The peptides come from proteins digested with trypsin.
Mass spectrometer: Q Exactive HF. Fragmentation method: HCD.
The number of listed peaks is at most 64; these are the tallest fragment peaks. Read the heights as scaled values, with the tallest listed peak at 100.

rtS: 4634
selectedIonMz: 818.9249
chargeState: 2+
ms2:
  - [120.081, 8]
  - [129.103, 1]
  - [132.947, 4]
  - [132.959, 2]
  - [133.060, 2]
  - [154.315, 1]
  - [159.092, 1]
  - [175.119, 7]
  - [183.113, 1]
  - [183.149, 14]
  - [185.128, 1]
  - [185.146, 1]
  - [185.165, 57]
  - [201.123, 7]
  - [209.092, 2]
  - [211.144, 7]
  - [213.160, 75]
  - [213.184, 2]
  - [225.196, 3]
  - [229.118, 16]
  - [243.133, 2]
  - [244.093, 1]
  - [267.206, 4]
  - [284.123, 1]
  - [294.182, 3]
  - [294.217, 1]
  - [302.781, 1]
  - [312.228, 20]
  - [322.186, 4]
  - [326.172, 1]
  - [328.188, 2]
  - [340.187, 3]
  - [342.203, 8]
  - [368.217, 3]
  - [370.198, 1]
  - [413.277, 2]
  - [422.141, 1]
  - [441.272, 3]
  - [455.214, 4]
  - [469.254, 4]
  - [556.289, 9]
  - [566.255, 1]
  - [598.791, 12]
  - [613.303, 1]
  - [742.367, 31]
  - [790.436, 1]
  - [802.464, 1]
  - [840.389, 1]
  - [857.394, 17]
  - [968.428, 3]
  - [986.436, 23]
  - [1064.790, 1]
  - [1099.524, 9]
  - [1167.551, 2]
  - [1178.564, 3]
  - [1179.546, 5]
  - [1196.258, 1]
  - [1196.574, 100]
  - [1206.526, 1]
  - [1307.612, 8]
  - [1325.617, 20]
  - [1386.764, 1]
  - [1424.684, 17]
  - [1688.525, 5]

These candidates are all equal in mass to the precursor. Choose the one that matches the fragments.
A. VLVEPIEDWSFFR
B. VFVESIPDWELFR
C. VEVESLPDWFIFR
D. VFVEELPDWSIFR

Best fit: A

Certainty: 0.99
Ion assignments: 1196.574 (y9+); 213.160 (b2+); 185.165 (a2+); 742.367 (y5+); 986.436 (y7+); 1325.617 (y10+); 312.228 (b3+); 857.394 (y6+); 1424.684 (y11+); 229.118 (VE internal); 183.149 (PI-CO internal); 598.791 (y9++); 556.289 (y4+); 1099.524 (y8+); 342.203 (LVE internal); 120.081 (F immonium); 1307.612 (y10-H2O+); 175.119 (y1+); 211.144 (PI internal); 201.123 (VE-CO internal); 1179.546 (y9-NH3+); 455.214 (PIED internal); 322.186 (y2+); 469.254 (y3+); 340.187 (EPI internal); 968.428 (y7-H2O+); 441.272 (b4+); 1178.564 (y9-H2O+); 413.277 (a4+); 243.133 (IE internal); 294.217 (b3-H2O+); 326.172 (VEP internal); 159.092 (W immonium)